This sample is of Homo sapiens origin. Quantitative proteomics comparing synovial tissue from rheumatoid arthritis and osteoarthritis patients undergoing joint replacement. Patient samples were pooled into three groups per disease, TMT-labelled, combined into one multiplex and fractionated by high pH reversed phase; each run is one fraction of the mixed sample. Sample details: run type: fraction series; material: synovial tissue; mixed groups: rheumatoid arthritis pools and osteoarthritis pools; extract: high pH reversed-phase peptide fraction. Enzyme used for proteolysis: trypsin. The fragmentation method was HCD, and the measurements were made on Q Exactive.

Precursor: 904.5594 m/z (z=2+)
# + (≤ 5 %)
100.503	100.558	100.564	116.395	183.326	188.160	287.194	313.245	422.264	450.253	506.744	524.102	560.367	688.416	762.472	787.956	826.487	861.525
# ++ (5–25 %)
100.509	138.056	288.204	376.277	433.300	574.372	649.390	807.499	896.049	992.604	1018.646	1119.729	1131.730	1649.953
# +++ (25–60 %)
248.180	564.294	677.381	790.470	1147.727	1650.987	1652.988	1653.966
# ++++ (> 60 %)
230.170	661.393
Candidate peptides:
1. [+229.1629]-GYNLLK[+229.1629]PMGK[+229.1629]	99%
PTMs: a TMT 6/10/11-plex tag on the N-terminus, a TMT 6/10/11-plex tag on K6 and a TMT 6/10/11-plex tag on K10; Elemental formula: C75[13C]12H145N16[15N]3O19S; Monoisotopic mass: 1807.0998 Da; Precursor mass error: +2.4 ppm; Share of listed intensity explained: 67%; Bonds covered: 8 of 9; Protein's organism: Homo sapiens; Precursor neutral mass: 1807.104 Da; Order not shown by the fragments: P7-M8
Ion assignments: 376.277 = y1, 433.300 = y2, 661.393 = y4, 1018.646 = y5, 1131.730 = y6, 287.194 = b1, 450.253 = b2, 564.294 = b3, 677.381 = b4, 790.470 = b5, 1147.727 = b6, 574.372 = b6++, 688.416 = b8++, 422.264 = a2, 649.390 = a4, 762.472 = a5, 1119.729 = a6, 896.049 = prec-NH3++, 230.170 = intact tag